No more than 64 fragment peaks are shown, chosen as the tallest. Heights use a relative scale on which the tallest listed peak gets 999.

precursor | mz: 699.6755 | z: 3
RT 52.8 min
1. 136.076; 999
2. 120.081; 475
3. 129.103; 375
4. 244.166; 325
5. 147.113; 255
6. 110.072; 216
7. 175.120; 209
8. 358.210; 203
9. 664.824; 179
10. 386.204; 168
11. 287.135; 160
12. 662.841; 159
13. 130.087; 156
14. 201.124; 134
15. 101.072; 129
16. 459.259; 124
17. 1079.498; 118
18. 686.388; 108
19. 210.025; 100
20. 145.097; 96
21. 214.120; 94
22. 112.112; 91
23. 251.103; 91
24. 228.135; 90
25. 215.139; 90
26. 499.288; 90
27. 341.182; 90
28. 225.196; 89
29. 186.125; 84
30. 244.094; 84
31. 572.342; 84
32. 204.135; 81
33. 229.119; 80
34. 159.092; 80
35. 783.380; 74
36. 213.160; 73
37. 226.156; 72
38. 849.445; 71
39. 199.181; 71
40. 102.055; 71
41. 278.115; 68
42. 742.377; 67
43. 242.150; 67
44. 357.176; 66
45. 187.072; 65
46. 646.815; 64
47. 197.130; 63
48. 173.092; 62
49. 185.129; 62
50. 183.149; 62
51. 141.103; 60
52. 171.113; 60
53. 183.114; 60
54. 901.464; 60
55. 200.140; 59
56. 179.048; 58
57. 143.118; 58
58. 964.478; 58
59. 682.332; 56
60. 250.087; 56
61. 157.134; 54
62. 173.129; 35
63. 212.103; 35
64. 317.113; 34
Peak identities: 147.113 y1, 244.166 y2, 358.210 y3, 459.259 y4, 572.342 y5, 686.388 y6, 849.445 y7, 964.478 y8, 1079.498 y9, 173.092 b2, 287.135 b3, 386.204 b4, 499.288 b5, 742.377 b7, 129.103 y1-H2O, 130.087 y1-NH3, 226.156 y2-H2O, 341.182 y3-NH3, 145.097 a2, 186.125 internal NV-CO, 197.130 internal LT-H2O, 200.140 internal NL-CO, 201.124 internal LD-CO, 212.103 internal NP, 213.160 internal VL, 214.120 internal NV, 215.139 internal LT, 228.135 internal NL, 229.119 internal LD, 242.150 internal LQ, 244.094 internal QD, 278.115 internal YN, 357.176 internal LQD, 101.072 Q immonium, 136.076 Y immonium
First choice: TANVLQDYLDDYNLTNPK
Est. probability: 99%
Mods: none
Chemical formula: C92H141N23O33
Calculated mass: 2096.0062 Da
Precursor error: -0.7 ppm
Bond coverage: 14 of 17
Protein match: Dynein axonemal heavy chain 6 (DNAH6, Q9C0G6)
Protein positions: 2398-2415
Residues whose order the peaks leave open: T1-A2, Q6-D7, Y8-L9

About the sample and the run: The sample comes from Homo sapiens. Sample conditions: material: ejaculated spermatozoa. enzyme=trypsin. Frag. method: HCD.